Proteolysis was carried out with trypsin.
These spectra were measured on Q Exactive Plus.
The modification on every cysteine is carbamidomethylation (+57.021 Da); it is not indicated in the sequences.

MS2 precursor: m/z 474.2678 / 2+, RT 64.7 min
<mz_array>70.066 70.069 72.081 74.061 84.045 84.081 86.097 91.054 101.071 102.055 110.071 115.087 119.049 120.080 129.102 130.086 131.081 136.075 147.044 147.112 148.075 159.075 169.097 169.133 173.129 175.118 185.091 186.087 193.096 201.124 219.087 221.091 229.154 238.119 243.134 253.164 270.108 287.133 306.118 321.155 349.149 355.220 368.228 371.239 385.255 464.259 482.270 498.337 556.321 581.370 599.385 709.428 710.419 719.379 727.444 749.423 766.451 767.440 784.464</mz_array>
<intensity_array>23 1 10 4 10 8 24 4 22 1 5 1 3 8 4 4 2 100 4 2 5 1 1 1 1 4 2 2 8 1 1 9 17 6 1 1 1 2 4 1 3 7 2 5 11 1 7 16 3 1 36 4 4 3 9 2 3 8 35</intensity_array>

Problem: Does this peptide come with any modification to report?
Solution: The answer is no.

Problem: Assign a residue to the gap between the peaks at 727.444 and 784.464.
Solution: The distance between the peaks is 57.020, which fits the residue mass of glycine (G), 57.021.

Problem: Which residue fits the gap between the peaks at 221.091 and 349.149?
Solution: The gap is 128.058, which matches glutamine (Q), residue mass 128.059.

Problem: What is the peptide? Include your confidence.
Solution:
1. YGQTLRPI: almost certain, 99%

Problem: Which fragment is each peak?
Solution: 70.066 = immonium P, 74.061 = immonium T, 84.045 = immonium Q-NH3, 86.097 = immonium L/I, 101.071 = immonium Q, 136.075 = immonium Y, 186.087 = internal GQ, 193.096 = a2+, 221.091 = b2+, 229.154 = y2+, 287.133 = internal GQT, 321.155 = a3+, 349.149 = b3+, 355.220 = y6-H2O++, 368.228 = y3-NH3+, 371.239 = internal TLR, 385.255 = y3+, 498.337 = y4+, 581.370 = y5-H2O+, 599.385 = y5+, 709.428 = y6-H2O+, 710.419 = y6-NH3+, 719.379 = b6+, 727.444 = y6+, 766.451 = y7-H2O+, 767.440 = y7-NH3+, 784.464 = y7+

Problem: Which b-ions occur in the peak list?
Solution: b2, b3 and b6.

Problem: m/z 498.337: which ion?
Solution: m/z 498.337 is assigned as y4+, that is, the last 4 residues (LRPI), charge 1+.

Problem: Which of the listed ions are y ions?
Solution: y2, y3, y4, y5, y6 and y7.